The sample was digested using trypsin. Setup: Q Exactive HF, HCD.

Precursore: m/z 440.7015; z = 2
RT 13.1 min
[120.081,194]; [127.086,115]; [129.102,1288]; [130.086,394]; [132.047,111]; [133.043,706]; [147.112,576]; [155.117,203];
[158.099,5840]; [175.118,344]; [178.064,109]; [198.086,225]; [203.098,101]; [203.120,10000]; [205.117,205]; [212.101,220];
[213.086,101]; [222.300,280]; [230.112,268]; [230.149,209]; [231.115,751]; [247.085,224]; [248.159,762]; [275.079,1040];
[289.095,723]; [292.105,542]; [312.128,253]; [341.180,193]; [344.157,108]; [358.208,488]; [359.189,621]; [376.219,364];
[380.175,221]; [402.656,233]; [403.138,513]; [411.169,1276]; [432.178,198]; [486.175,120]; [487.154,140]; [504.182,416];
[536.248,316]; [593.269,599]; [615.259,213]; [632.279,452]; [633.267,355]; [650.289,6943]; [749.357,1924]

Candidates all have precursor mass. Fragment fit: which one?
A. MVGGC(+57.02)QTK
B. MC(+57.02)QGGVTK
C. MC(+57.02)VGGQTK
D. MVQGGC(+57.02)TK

Chosen: A (MVGGC(+57.02)QTK).

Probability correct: 0.99
What each peak is:
* 147.112 = y1
* 248.159 = y2
* 376.219 = y3
* 536.248 = y4
* 593.269 = y5
* 650.289 = y6
* 749.357 = y7
* 231.115 = b2
* 129.102 = y1-18
* 130.086 = y1-17
* 230.149 = y2-18
* 358.208 = y3-18
* 359.189 = y3-17
* 632.279 = y6-18
* 633.267 = y6-17
* 203.120 = a2
* 212.101 = internal QT-18
* 230.112 = internal QT
* 275.079 = internal GGC(+57.02)
* 289.095 = internal C(+57.02)Q
* 403.138 = internal GGC(+57.02)Q
* 133.043 = Imm-C(cam)